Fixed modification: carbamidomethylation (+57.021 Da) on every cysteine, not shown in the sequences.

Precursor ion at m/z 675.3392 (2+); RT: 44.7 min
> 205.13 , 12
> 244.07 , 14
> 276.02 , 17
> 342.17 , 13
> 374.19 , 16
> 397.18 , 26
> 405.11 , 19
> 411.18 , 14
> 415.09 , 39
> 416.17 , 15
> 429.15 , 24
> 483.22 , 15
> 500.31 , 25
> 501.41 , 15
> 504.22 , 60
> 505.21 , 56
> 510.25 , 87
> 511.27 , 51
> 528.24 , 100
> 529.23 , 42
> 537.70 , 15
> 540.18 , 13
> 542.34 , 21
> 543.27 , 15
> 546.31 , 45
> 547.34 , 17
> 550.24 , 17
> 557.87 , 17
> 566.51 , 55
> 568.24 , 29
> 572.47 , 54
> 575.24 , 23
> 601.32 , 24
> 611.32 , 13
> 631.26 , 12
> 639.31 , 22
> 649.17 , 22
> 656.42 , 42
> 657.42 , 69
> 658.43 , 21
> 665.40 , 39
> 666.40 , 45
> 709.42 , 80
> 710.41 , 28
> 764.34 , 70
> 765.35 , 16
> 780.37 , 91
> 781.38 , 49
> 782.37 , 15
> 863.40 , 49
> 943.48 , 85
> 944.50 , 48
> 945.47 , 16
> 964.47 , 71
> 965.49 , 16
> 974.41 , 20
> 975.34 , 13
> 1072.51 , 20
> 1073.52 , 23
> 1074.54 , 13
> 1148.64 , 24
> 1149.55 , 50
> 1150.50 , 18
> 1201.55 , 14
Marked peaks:
y5 649.17
y6 +D 764.34
y7 +V 863.40
y8 +T 964.47
y10 +GQ 1149.55
y10^2+ 575.24
y5-H2O 631.26
b6-H2O 568.24
p-H2O^2+ 666.40
y6 isotope 765.35
y8 isotope 965.49
y10 isotope 1150.50
Putative peptide: TVGQTVDEM(ox)VVR
Probability correct: 0.99
Molecular formula: C55H96N16O21S | Monoisotopic mass: 1348.6657 Da | Share of listed intensity explained: 20% | Measured neutral mass: 1348.664 Da | Residues the ladder does not order: T1-V2, G3-Q4, E8-R12

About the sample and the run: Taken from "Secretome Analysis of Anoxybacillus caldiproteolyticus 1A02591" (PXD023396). The sample was taken from Thermaerobacillus caldiproteolyticus. Conditions of this sample: strain: 1A02591; material: culture supernatant (secretome); medium: casein medium (0.3% casein, 0.2% yeast extract, artificial seawater, pH 7.5); time: 12 h growth at 55°C; extract: TCA/acetone precipitated proteins, trypsin digest; genome: JAEILW000000000. Protein cleavage by trypsin. Acquired on LTQ Orbitrap Elite with CID. Expect fragment mass errors of up to 0.5 m/z.